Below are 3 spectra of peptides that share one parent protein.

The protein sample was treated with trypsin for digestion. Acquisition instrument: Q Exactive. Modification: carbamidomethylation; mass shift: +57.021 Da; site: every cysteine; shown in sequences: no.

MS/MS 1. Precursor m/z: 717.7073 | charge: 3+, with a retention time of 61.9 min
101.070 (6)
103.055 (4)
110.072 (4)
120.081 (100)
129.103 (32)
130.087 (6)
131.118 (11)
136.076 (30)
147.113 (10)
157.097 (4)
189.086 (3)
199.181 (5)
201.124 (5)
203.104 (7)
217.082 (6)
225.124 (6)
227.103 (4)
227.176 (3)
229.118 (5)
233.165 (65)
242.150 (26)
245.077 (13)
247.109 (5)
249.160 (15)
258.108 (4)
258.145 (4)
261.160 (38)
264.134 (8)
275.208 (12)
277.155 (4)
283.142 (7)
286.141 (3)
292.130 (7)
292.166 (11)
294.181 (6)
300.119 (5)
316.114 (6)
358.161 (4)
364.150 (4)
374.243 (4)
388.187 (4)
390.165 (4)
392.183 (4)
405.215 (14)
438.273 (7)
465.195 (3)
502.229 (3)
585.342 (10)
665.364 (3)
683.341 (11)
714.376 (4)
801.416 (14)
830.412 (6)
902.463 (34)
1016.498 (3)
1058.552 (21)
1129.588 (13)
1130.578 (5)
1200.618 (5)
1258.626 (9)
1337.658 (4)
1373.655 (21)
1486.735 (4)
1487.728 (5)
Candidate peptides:
  FLLQYIDEAGVTSEFYKK	0.99
Interpreted peaks: 101.070: Imm-Q, 120.081: Imm-F, 129.103: y1-H2O, 130.087: y1-NH3, 136.076: Imm-Y, 147.113: y1, 157.097: int. GV, 189.086: int. TS, 199.181: int. LL-CO, 201.124: int. VT, 217.082: int. SE, 227.176: int. LL, 229.118: int. ID, 233.165: a2, 242.150: int. LQ, 245.077: int. DE, 249.160: int. YI-CO, 258.108: int. EAG, 258.145: int. GVT, 261.160: b2, 264.134: int. QY-CO, 275.208: y2, 277.155: int. YI, 292.130: int. QY, 292.166: int. YK, 316.114: int. DEA, 358.161: int. IDE, 364.150: int. SEF, 374.243: b3, 392.183: int. YID, 405.215: int. LQY, 438.273: y3, 465.195: int. TSEF, 585.342: y4, 665.364: b5, 714.376: y5, 801.416: y6, 902.463: y7, 1058.552: y9, 1129.588: y10, 1258.626: y11, 1373.655: y12, 1486.735: y13, 1487.728: y13 13C

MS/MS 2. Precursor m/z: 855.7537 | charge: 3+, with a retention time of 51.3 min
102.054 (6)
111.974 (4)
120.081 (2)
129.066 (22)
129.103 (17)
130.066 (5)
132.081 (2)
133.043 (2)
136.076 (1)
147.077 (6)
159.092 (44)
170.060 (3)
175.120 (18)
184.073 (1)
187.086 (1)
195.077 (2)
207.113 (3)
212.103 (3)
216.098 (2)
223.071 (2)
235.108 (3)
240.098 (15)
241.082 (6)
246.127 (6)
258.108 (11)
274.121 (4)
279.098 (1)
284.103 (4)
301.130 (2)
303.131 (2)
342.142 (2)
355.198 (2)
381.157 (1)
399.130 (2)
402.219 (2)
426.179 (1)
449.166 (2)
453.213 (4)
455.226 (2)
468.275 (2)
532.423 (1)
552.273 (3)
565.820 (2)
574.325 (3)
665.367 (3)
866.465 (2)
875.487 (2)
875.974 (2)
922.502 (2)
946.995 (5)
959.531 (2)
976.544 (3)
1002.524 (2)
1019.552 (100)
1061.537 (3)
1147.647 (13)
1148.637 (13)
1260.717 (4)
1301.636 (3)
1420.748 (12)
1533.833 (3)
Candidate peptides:
  EQWNDGSNTLCIKPGTVIVYDR	0.99
Interpreted peaks: 102.054: a1, 133.043: Imm-C(cam), 136.076: Imm-Y, 159.092: Imm-W, 175.120: y1, 216.098: int. NT, 240.098: b2-H2O, 241.082: b2-NH3, 246.127: int. LC-CO, 258.108: b2, 274.121: int. LC, 279.098: int. YD, 301.130: int. WN, 303.131: int. SNT, 355.198: int. PGTV, 402.219: int. CIK, 426.179: b3-H2O, 453.213: y3, 552.273: y4, 565.820: y10-NH3^2, 574.325: y10^2, 665.367: y5, 866.465: y15-NH3^2, 922.502: y8, 946.995: y17^2, 1002.524: y9-NH3, 1019.552: y9, 1061.537: y19^2, 1147.647: y10, 1260.717: y11, 1420.748: y12, 1533.833: y13

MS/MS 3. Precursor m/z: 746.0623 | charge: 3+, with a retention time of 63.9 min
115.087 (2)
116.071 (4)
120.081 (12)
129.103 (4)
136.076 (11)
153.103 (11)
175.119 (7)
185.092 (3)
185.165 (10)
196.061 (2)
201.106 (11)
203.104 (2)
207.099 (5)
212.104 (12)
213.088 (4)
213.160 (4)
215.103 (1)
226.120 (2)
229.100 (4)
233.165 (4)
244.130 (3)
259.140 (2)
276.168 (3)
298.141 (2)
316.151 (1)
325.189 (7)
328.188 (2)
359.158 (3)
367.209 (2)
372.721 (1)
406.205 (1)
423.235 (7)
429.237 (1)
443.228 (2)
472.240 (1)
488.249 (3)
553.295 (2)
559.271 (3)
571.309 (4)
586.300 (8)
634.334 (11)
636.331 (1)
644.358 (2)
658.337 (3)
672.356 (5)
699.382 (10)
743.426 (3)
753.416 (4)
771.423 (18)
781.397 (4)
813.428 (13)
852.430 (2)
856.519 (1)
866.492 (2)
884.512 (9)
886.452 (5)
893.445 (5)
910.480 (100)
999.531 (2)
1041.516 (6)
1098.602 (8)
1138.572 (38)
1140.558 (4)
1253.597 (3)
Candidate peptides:
  VLDKDSLLVDPMPNLYFTR	0.99
Interpreted peaks: 120.081: Imm-F, 136.076: Imm-Y, 175.119: y1, 185.092: int. DP-CO, 185.165: a2, 201.106: int. PM-CO, 212.104: int. PN, 213.088: int. DP, 213.160: b2, 215.103: int. VD, 229.100: int. PM, 244.130: int. DK, 259.140: y2-NH3, 276.168: y2, 298.141: int. DSL-H2O, 316.151: int. DSL, 325.189: int. PNL, 328.188: b3, 359.158: int. DKD, 406.205: y3-NH3, 423.235: y3, 429.237: int. DSLL, 472.240: int. LDKD, 488.249: int. PNLY, 553.295: b5-H2O, 571.309: b5, 586.300: y4, 658.337: b6, 699.382: y5, 743.426: a7, 753.416: b7-H2O, 771.423: b7, 781.397: y13-NH3^2, 813.428: y6, 856.519: a8, 866.492: b8-H2O, 884.512: b8, 893.445: y7-NH3, 910.480: y7, 1041.516: y8, 1098.602: b10, 1138.572: y9, 1253.597: y10

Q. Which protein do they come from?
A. Arginine deiminase (arcA, S6A2A1, Treponema pedis).

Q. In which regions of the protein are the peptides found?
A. FLLQYIDEAGVTSEFYKK (86-103), VLDKDSLLVDPMPNLYFTR (143-161), EQWNDGSNTLCIKPGTVIVYDR (346-367).

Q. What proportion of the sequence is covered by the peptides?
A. Residue count: 59 covered of 409 total (14%).